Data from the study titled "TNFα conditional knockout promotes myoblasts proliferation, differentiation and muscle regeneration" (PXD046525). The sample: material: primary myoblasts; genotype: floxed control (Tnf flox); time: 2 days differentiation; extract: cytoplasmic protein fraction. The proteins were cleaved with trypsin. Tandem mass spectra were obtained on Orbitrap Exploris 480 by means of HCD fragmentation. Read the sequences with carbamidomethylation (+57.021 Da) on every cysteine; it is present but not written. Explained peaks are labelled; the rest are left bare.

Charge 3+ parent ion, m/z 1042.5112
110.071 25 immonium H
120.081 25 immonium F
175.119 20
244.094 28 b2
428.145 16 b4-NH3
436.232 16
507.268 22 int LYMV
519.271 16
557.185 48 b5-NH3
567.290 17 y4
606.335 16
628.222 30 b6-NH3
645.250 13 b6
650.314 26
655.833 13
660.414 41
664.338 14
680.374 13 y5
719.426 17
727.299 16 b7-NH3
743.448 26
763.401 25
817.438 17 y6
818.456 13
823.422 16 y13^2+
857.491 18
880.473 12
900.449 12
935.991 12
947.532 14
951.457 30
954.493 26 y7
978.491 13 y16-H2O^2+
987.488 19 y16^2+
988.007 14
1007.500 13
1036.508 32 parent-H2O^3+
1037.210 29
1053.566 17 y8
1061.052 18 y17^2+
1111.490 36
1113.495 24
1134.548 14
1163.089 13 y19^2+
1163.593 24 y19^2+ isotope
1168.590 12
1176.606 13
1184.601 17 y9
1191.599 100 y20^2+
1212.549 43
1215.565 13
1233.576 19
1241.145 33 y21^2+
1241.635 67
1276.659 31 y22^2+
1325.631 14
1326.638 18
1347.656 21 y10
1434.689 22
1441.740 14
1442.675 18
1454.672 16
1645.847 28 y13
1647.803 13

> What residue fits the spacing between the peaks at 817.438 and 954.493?
Between the peaks lies a gap of 137.055, matching histidine (H), for which the residue mass is 137.059.

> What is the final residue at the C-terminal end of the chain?
Lysine (K)

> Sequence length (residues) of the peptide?
27 residues.

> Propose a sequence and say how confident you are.
QDSNEAVGGFFSQIGQLYMVHHLWAYK (0.90)

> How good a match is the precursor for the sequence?
Calculated m/z: 1042.5028; error: +8.1 ppm.